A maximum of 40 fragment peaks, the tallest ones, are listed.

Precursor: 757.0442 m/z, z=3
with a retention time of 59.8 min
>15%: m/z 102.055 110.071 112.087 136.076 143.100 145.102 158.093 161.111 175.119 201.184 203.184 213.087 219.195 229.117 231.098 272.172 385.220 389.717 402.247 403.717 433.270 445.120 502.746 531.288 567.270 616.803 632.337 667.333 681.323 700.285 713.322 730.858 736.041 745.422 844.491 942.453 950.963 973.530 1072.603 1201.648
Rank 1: (itraq8)-QC(cam)GRM(ox)DEVEVLTENLR
Confidence: 99%
Could also be: none close
Modifications: an iTRAQ 8-plex tag on the N-terminus, carbamidomethylation on C2 and oxidation on M5; Theoretical neutral mass: 2268.1145 Da; Precursor mass error: -1.7 ppm; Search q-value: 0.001; Protein: Rabenosyn, RAB effector (Rbsn, D3ZL11); Observed mass: 2268.111 Da; Order taken from the database: C2-R4, M5-D6, N14-L15
What each peak is: {"immonium E": 102.06, "immonium R-NH3": 112.09, "y1-NH3": 158.09, "y1": 175.12, "internal TE-H2O": 213.09, "internal EV": 229.12, "internal TE": 231.10, "y3-NH3": 385.22, "y3": 402.25, "b4^2": 403.72, "b1": 433.27, "y4": 531.29, "y5": 632.34, "b9^2": 713.32, "y6": 745.42, "y7": 844.49, "y8": 973.53, "y9": 1072.60, "y10": 1201.65}

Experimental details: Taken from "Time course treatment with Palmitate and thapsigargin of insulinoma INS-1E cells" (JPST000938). Taxon: Rattus rattus. Sample details: material: INS-1E insulinoma cells; strain: INS-1E. Proteolysis: trypsin. Data were collected with HCD fragmentation on LTQ Orbitrap Velos.